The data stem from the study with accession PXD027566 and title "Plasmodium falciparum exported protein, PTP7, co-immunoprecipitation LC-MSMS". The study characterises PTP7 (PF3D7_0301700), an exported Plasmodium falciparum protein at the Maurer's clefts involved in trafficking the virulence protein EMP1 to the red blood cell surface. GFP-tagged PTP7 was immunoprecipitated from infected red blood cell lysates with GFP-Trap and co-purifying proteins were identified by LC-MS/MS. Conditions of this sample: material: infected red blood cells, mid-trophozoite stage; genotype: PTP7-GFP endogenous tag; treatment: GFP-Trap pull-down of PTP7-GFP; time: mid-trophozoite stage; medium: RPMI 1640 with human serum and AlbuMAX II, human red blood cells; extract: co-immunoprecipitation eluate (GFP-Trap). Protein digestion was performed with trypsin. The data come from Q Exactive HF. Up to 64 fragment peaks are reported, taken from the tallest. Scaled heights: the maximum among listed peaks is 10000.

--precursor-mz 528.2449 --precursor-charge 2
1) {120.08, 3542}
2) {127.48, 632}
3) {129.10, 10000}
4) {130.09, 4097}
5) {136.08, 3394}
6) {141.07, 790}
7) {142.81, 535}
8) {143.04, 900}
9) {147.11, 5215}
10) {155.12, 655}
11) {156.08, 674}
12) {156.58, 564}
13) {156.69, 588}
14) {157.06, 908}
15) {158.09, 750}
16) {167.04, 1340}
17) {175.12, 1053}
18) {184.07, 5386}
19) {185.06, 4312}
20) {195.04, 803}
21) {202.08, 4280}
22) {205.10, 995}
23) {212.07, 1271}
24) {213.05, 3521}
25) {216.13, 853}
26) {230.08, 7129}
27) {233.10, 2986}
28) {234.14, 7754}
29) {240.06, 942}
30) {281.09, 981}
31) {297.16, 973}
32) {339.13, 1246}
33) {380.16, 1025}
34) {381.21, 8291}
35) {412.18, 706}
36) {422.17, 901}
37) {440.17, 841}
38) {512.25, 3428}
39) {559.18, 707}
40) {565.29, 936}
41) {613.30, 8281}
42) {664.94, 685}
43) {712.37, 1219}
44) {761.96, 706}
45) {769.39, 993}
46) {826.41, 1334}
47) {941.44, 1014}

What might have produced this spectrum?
{"NDGGVTMFSK": "99%"}

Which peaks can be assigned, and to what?
120.08 (F immonium), 129.10 (y1-H2O), 130.09 (y1-NH3), 147.11 (y1), 202.08 (a2), 205.10 (TM-CO internal), 212.07 (b2-H2O), 213.05 (b2-NH3), 216.13 (y2-H2O), 230.08 (b2), 233.10 (TM internal), 234.14 (y2), 380.16 (TMF internal), 381.21 (y3), 512.25 (y4), 613.30 (y5), 712.37 (y6), 769.39 (y7), 826.41 (y8), 941.44 (y9)